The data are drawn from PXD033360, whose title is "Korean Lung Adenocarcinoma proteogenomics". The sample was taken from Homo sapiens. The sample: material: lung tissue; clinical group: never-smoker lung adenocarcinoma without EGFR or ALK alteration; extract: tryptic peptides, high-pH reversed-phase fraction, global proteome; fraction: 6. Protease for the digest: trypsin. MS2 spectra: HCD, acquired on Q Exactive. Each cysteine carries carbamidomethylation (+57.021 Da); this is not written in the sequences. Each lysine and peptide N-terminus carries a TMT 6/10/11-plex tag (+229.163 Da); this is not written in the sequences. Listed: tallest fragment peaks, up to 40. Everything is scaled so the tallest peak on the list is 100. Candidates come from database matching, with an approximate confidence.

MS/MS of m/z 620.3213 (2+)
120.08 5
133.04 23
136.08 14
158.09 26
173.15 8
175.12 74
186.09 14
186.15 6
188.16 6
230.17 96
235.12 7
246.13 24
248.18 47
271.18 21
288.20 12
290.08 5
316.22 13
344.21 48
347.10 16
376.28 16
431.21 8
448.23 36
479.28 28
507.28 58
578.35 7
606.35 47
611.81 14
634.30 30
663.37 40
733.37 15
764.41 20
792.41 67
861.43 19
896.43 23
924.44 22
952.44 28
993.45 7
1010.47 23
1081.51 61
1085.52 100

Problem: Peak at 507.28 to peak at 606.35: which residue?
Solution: The residue matching the gap of 99.07 is valine (V), residue mass 99.07.

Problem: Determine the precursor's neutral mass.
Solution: 1238.628 Da. Working: subtract the proton mass 1.00728 from the m/z, then multiply by 2.

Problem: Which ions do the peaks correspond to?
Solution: 175.12 = y1; 288.20 = y2; 448.23 = y3; 634.30 = y5; 733.37 = y6; 896.43 = y7; 344.21 = b1; 507.28 = b2; 606.35 = b3; 663.37 = b4; 792.41 = b5; 952.44 = b6; 158.09 = y1-NH3; 271.18 = y2-NH3; 431.21 = y3-NH3; 316.22 = a1; 479.28 = a2; 578.35 = a3; 764.41 = a5; 924.44 = a6; 611.81 = p-NH3 2+; 290.08 = int(EC); 347.10 = int(GEC); 133.04 = imm. C(cam); 136.08 = imm. Y; 230.17 = whole tag

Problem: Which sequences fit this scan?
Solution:
  NYVGECIR (prob. 0.99)

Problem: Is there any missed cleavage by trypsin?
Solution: None.